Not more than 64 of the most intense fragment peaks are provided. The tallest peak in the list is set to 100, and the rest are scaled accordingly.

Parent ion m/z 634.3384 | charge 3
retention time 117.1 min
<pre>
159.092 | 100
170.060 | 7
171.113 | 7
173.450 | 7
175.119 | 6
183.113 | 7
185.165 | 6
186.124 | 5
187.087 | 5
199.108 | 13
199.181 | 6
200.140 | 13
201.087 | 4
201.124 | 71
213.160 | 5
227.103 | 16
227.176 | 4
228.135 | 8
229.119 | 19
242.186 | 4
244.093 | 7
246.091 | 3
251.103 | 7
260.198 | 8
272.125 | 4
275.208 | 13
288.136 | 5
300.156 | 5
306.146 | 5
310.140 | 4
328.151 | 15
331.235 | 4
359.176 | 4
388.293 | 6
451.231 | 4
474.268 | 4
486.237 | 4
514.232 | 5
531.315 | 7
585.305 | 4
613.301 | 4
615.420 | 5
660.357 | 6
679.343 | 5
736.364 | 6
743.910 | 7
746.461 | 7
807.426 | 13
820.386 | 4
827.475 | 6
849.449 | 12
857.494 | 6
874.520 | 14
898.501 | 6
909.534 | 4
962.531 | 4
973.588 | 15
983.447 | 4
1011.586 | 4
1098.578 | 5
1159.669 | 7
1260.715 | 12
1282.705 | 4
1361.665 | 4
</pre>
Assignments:
immonium W	159.092
int. PE-CO	199.108
int. II-CO	199.181
int. VQ-CO	200.140
a2	201.124
int. PE	227.103
int. II	227.176
int. VQ	228.135
b2	229.119
int. IK	242.186
int. MN	246.091
y2	275.208
int. TW	288.136
int. PET-H2O	310.140
int. PET	328.151
int. VQM	359.176
y3	388.293
int. WPET	514.232
int. PETWV	613.301
y5	615.420
y12^2+	743.910
y6	746.461
y7-NH3	857.494
y7	874.520
y8	973.588
y9	1159.669
y10	1260.715
Plausible peptides:
1. DLWPETWVQMNIIKK (0.99)
Mods: none | Theoretical neutral mass: 1899.9917 Da | Mass error: +0.9 ppm | Share of listed intensity explained: 65% | Backbone bonds with an ion: 10 of 14 | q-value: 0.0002 | Species: Fusobacterium nucleatum | Residues whose order the peaks leave open: D1-L2, P4-E5, N11-I12

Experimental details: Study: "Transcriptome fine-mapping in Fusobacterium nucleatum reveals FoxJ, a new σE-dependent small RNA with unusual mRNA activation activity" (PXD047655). The biological material was derived from Fusobacterium nucleatum subsp. nucleatum ATCC 23726. Gel band excision with in-gel trypsin digestion, or reduction/alkylation, acetone precipitation, Lys-C/trypsin digestion of total protein; nanoLC-MS/MS on Orbitrap Fusion ETD with EASY-nLC 1000; MaxQuant label-free quantification. Experimental condition: strain: ATCC 23726; material: cells; genome: NZ_CP028109.1. The proteins had been digested by trypsin. Data were collected with HCD fragmentation on Orbitrap Fusion.